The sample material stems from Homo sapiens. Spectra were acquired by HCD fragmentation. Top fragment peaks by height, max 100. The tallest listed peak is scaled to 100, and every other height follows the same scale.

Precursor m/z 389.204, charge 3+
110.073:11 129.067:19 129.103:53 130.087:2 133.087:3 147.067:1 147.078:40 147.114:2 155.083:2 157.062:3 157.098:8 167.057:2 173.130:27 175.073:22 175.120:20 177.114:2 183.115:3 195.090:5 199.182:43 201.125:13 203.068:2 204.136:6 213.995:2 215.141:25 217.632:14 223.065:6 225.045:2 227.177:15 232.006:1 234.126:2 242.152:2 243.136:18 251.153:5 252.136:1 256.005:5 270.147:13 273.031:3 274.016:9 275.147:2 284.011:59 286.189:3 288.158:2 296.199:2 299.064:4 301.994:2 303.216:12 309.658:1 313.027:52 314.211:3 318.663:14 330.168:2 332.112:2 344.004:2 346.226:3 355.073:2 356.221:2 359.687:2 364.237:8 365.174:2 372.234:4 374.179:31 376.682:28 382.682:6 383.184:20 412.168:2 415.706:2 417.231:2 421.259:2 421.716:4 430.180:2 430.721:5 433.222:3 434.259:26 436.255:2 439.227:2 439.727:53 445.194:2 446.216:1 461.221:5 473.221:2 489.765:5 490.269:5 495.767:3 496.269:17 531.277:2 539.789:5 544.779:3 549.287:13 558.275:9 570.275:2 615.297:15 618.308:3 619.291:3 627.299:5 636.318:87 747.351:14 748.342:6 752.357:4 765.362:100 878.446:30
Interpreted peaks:
175.120,y1
303.216,y2
434.259,y3
217.632,y3++
549.287,y4
275.147,y4++
636.318,y5
318.663,y5++
765.362,y6
383.184,y6++
878.446,y7
439.727,y7++
496.269,y8++
539.789,y9++
175.073,b2
288.158,b3
286.189,y2-NH3
417.231,y3-NH3
531.277,y4-H2O
618.308,y5-H2O
619.291,y5-NH3
309.658,y5-H2O++
747.351,y6-H2O
748.342,y6-NH3
374.179,y6-H2O++
430.721,y7-H2O++
157.062,b2-H2O
270.147,b3-H2O
147.078,a2
173.130,internal SL-CO
183.115,internal SL-H2O
199.182,internal LL-CO
201.125,internal SL
203.068,internal SD
215.141,internal LE-CO
227.177,internal LL
243.136,internal LE
296.199,internal SLL-H2O
314.211,internal SLL
330.168,internal LES
332.112,internal ESD
356.221,internal LLE
445.194,internal LESD
Interpretation: SSLLESDMKR
Estimated confidence: confident, 99%
Mods: none | Monoisotopic mass: 1164.5809 Da | Matched intensity: 64% | Bond coverage: 9 of 9 | Neutral mass: 1164.590 Da | Order taken from the database: none